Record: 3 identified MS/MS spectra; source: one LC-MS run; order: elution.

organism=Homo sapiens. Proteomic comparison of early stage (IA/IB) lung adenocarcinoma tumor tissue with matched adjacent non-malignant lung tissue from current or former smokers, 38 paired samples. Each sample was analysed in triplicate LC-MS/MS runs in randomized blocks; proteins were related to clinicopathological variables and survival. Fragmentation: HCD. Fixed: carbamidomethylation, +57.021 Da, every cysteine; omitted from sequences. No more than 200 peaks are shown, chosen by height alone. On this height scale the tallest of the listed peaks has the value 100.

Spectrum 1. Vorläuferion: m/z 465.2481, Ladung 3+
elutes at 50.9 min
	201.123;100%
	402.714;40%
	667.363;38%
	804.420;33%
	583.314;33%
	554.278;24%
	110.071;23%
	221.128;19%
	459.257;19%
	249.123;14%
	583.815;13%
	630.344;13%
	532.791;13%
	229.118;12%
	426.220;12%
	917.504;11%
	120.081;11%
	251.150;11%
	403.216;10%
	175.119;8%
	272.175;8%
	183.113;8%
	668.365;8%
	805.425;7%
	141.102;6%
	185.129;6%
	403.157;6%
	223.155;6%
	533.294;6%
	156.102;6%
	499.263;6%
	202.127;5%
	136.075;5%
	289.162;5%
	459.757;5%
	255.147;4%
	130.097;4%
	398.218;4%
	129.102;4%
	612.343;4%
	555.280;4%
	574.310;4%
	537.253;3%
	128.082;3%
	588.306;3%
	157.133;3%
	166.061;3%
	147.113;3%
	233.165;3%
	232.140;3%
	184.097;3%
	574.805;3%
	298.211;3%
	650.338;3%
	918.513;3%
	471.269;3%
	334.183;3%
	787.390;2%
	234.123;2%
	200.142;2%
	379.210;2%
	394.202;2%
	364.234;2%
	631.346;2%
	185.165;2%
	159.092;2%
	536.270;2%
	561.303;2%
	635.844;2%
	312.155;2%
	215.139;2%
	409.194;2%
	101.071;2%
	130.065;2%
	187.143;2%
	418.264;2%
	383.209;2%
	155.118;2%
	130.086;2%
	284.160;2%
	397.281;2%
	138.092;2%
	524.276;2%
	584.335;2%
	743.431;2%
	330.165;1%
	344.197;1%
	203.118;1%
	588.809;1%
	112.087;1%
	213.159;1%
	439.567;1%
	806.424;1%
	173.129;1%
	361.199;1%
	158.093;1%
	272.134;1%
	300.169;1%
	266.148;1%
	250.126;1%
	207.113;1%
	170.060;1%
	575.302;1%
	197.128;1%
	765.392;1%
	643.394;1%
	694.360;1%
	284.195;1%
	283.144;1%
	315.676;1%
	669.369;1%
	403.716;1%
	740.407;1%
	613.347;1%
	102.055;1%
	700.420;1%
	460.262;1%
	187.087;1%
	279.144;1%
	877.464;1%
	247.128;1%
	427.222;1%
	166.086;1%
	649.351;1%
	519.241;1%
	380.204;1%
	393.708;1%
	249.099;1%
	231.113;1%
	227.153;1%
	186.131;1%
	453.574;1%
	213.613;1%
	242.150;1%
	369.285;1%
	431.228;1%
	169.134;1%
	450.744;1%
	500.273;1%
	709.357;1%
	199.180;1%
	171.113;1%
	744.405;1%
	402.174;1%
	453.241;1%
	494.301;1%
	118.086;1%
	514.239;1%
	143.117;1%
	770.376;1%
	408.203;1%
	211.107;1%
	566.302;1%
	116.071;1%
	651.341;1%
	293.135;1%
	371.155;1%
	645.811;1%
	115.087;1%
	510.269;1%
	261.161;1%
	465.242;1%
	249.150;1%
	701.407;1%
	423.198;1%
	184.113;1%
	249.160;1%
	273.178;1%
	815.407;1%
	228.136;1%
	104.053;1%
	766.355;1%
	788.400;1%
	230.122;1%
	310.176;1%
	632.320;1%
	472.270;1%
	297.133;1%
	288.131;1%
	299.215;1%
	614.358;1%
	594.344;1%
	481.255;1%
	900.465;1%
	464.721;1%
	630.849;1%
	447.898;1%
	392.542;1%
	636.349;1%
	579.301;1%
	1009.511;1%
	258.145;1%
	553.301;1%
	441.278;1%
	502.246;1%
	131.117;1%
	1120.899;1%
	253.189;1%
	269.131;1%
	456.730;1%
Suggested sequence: N[+0.9840]LTFIHLQHNR
Chance of being right: 0.99
Calculated monoisotopic mass: 1392.7262 Da
Precursor error: -2.7 ppm
Residues the ladder does not order: N1-L2
Fragment assignments:
mz,ion
175.119,y1
289.162,y2
426.220,y3
213.613,y3²⁺
554.278,y4
667.363,y5
334.183,y5²⁺
804.420,y6
402.714,y6²⁺
917.504,y7
459.257,y7²⁺
532.791,y8²⁺
583.314,y9²⁺
229.118,b2
330.165,b3
158.093,y1-NH3
272.134,y2-NH3
409.194,y3-NH3
536.270,y4-H2O
537.253,y4-NH3
269.131,y4-NH3²⁺
650.338,y5-NH3
787.390,y6-NH3
394.202,y6-NH3²⁺
450.744,y7-NH3²⁺
524.276,y8-NH3²⁺
574.310,y9-H2O²⁺
211.107,b2-H2O
312.155,b3-H2O
201.123,a2
187.143,int(LT-CO)
197.128,int(LT-H2O)
215.139,int(LT)
221.128,int(TF-CO)
223.155,int(IH-CO)
231.113,int(TF-H2O)
233.165,int(FI-CO)
242.150,int(LQ)
249.123,int(TF)
251.150,int(IH)
261.161,int(FI)
364.234,int(IHL)
379.210,int(HLQ)
398.218,int(FIH)
499.263,int(TFIH)
101.071,Q immonium
110.071,H immonium
112.087,R-NH3 immonium
120.081,F immonium
202.127,a2 13C
230.122,b2 13C
250.126,int(TF) 13C
403.216,y6²⁺ 13C
403.716,y6²⁺ 13C2
427.222,y3 13C
459.757,y7²⁺ 13C
460.262,y7²⁺ 13C2
533.294,y8²⁺ 13C
555.280,y4 13C
583.815,y9²⁺ 13C
651.341,y5-NH3 13C
668.365,y5 13C
669.369,y5 13C2
788.400,y6-NH3 13C
805.425,y6 13C
806.424,y6 13C2
918.513,y7 13C

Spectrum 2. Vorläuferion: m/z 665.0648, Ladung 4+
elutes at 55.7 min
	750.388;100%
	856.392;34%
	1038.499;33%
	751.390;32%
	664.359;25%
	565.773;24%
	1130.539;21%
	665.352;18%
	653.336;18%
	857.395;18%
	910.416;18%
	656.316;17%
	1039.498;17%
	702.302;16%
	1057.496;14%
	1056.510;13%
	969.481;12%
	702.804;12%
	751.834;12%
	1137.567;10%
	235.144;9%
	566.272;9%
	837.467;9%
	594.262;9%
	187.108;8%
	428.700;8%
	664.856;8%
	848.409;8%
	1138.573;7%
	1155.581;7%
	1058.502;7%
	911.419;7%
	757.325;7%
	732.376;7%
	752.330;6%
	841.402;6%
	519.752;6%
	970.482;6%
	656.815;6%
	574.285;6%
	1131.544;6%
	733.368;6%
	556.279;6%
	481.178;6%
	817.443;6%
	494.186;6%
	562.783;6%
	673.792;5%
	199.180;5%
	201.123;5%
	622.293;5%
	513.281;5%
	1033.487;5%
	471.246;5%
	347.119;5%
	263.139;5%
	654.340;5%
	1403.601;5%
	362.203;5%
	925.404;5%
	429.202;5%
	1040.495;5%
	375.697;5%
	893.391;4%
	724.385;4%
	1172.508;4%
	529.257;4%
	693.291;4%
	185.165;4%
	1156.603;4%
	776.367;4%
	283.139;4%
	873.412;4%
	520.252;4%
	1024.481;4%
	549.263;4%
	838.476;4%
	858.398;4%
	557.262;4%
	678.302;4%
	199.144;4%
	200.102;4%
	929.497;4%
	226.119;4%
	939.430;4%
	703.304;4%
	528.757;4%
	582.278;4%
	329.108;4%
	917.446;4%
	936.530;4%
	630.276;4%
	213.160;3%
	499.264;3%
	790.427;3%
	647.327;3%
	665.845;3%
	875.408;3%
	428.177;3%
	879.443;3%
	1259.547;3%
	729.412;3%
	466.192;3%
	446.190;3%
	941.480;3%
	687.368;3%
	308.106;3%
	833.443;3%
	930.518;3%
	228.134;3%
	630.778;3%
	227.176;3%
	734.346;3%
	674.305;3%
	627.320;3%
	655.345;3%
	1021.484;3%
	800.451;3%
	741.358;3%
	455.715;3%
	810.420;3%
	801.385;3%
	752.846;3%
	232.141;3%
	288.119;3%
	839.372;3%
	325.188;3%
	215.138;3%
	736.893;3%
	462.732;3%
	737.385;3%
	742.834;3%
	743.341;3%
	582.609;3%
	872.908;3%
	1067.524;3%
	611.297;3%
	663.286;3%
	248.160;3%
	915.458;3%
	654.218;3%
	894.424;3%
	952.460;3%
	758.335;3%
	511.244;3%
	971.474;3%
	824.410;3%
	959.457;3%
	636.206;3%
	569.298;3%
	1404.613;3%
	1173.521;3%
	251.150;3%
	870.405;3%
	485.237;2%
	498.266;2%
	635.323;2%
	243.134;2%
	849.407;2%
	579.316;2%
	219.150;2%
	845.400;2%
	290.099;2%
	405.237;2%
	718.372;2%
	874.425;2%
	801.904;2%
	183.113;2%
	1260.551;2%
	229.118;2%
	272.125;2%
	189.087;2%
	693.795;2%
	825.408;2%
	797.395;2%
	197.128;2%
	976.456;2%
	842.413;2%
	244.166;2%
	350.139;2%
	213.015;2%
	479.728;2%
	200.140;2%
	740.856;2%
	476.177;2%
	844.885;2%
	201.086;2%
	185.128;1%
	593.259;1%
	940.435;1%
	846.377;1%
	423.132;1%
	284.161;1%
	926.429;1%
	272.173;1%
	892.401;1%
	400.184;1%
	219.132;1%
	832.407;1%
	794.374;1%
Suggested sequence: VYLHNNN[+0.9840]ISVVGSSDFCPPGHNTK
Chance of being right: 0.85
Alternatives: VYLHNN[+0.9840]NISVVGSSDFCPPGHNTK, probability 0.10
Calculated monoisotopic mass: 2656.2340 Da
Precursor error: -1.5 ppm
Residues the ladder does not order: V1-Y2, L3-H4, T23-K24
Fragment assignments for the first candidate:
mz,ion
248.160,y2
362.203,y3
499.264,y4
556.279,y5
653.336,y6
750.388,y7
375.697,y7²⁺
910.416,y8
455.715,y8²⁺
1057.496,y9
1172.508,y10
1259.547,y11
630.276,y11²⁺
673.792,y12²⁺
1403.601,y13
702.302,y13²⁺
751.834,y14²⁺
844.885,y16²⁺
263.139,b2
513.281,b4
627.320,b5
741.358,b6
856.392,b7
428.700,b7²⁺
969.481,b8
485.237,b8²⁺
1056.510,b9
528.757,b9²⁺
1155.581,b10
635.323,y6-H2O
732.376,y7-H2O
733.368,y7-NH3
892.401,y8-H2O
893.391,y8-NH3
693.291,y13-H2O²⁺
742.834,y14-H2O²⁺
839.372,b7-NH3
952.460,b8-NH3
1038.499,b9-H2O
519.752,b9-H2O²⁺
1137.567,b10-H2O
647.327,b12-H2O²⁺
235.144,a2
941.480,a8
183.113,int(IS-H2O)
187.108,int(SV)
199.144,int(VV)
201.123,int(IS)
229.118,int(N[+0.9840]I)
251.150,int(LH)
290.099,int(SSD)
308.106,int(FC)
347.119,int(GSSD)
423.132,int(DFC)
481.178,int(HNNN[+0.9840])
429.202,b7²⁺ 13C
520.252,b9-H2O²⁺ 13C
529.257,b9²⁺ 13C
630.778,y11²⁺ 13C
654.340,y6 13C
655.345,y6 13C2
693.795,y13-H2O²⁺ 13C
702.804,y13²⁺ 13C
703.304,y13²⁺ 13C2
743.341,y14-H2O²⁺ 13C
751.390,y7 13C
752.330,y14²⁺ 13C
857.395,b7 13C
858.398,b7 13C2
911.419,y8 13C
970.482,b8 13C
1039.498,b9-H2O 13C
1040.495,b9-H2O 13C2
1058.502,y9 13C
1138.573,b10-H2O 13C
1173.521,y10 13C
1260.551,y11 13C
1404.613,y13 13C

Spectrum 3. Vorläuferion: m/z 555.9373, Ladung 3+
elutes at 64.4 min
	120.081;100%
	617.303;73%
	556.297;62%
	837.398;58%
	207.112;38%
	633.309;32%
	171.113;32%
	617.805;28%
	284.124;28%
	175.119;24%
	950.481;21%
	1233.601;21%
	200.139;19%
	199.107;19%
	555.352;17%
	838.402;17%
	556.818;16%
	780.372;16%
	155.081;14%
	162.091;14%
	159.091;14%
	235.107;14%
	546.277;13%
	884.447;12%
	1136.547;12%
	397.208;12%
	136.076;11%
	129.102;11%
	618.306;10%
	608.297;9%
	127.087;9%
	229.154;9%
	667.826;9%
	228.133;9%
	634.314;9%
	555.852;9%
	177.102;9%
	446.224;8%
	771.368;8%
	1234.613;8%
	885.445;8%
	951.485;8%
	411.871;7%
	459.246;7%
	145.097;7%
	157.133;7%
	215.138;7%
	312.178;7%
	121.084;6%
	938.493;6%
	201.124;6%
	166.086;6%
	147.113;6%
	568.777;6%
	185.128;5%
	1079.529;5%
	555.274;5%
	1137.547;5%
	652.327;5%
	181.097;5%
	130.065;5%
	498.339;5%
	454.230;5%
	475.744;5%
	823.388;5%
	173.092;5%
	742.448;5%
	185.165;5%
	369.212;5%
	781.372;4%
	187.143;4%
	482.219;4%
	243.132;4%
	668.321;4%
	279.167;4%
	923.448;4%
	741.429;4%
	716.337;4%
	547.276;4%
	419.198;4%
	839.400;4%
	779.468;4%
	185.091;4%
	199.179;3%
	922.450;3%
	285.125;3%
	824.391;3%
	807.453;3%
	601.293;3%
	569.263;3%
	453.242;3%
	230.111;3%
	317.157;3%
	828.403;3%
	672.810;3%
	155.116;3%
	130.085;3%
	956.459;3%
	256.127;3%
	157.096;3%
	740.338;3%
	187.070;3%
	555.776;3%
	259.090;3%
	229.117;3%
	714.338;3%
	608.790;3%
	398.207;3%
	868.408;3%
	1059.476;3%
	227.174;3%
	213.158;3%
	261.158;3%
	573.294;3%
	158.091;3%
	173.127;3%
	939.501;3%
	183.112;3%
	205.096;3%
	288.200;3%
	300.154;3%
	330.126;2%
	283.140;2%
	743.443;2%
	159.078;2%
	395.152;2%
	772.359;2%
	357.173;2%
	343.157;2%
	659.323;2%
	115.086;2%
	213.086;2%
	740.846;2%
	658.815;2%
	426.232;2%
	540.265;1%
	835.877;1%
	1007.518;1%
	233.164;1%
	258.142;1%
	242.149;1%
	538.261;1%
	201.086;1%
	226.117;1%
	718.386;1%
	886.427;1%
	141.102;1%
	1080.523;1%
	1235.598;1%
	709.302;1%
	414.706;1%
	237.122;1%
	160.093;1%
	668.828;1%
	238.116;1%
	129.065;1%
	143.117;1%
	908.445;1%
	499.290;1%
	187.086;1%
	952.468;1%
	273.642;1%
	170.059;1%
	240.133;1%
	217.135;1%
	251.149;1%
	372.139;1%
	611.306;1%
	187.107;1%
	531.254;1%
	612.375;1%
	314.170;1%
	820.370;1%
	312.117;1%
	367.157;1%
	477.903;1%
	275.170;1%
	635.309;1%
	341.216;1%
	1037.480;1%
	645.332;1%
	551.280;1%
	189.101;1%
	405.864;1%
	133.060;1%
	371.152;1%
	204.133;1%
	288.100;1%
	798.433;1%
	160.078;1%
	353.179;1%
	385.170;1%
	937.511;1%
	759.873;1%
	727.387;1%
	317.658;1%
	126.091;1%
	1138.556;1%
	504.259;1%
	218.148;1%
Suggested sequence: FSPTPGELGFSSFHR
Chance of being right: 0.99
Calculated monoisotopic mass: 1664.7947 Da
Precursor error: -2.8 ppm
Residues the ladder does not order: none
Fragment assignments:
mz,ion
175.119,y1
312.178,y2
459.246,y3
546.277,y4
273.642,y4²⁺
633.309,y5
317.157,y5²⁺
780.372,y6
837.398,y7
950.481,y8
475.744,y8²⁺
1079.529,y9
540.265,y9²⁺
1136.547,y10
568.777,y10²⁺
1233.601,y11
617.303,y11²⁺
667.826,y12²⁺
477.903,y13³⁺
759.873,y14²⁺
235.107,b2
886.427,b9
158.091,y1-NH3
820.370,y7-NH3
608.297,y11-H2O²⁺
608.790,y11-NH3²⁺
658.815,y12-H2O²⁺
207.112,a2
127.087,int(PG-CO)
143.117,int(LG-CO)
155.081,int(PG)
157.096,int(SP-CO)
159.078,int(GE-CO)
171.113,int(LG)
177.102,int(GF-CO)
181.097,int(PT-H2O)
185.091,int(SP)
187.070,int(GE)
199.107,int(PT)
205.096,int(GF)
215.138,int(EL-CO)
238.116,int(TPG-H2O)
243.132,int(EL)
256.127,int(TPG)
284.124,int(PGE)
300.154,int(GEL)
353.179,int(PTPG)
357.173,int(GELG)
385.170,int(TPGE)
397.208,int(PGEL)
454.230,int(PGELG)
601.293,int(PGELGF)
120.081,F immonium
121.084,F immonium 13C
285.125,int(PGE) 13C
317.658,y5²⁺ 13C
547.276,y4 13C
617.805,y11²⁺ 13C
618.306,y11²⁺ 13C2
634.314,y5 13C
781.372,y6 13C
838.402,y7 13C
839.400,y7 13C2
951.485,y8 13C
1080.523,y9 13C
1137.547,y10 13C
1138.556,y10 13C2
1234.613,y11 13C